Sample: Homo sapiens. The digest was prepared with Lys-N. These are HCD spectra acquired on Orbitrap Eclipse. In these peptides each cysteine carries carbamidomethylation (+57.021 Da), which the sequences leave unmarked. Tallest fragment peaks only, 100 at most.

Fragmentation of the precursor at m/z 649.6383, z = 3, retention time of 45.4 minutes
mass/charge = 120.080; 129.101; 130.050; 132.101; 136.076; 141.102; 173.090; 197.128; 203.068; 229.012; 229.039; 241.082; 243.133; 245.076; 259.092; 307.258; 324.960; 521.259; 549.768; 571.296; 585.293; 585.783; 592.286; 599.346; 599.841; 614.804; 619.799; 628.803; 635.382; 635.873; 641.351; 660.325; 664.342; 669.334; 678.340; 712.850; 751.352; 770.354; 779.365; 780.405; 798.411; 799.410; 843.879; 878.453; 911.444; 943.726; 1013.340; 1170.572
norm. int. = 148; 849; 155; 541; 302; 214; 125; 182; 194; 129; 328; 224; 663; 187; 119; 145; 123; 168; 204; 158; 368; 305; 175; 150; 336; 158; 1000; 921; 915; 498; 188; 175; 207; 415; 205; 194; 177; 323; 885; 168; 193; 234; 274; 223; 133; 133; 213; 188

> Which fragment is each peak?
ion	m/z
y1	132.10
b8	878.45
b9^2	521.26
b10^2	549.77
b11^2	585.29
b12^2	628.80
b13^2	678.34
b15^2	779.37
b16^2	843.88
y2-H2O	243.13
b12-H2O^2	619.80
b13-H2O^2	669.33
b14-H2O^2	712.85
b15-H2O^2	770.35
int EE-H2O	241.08
int DE	245.08
int EE	259.09
Imm-Y	136.08

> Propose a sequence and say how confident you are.
  KSQRYSGAYGASVSDEEL, secure, 99%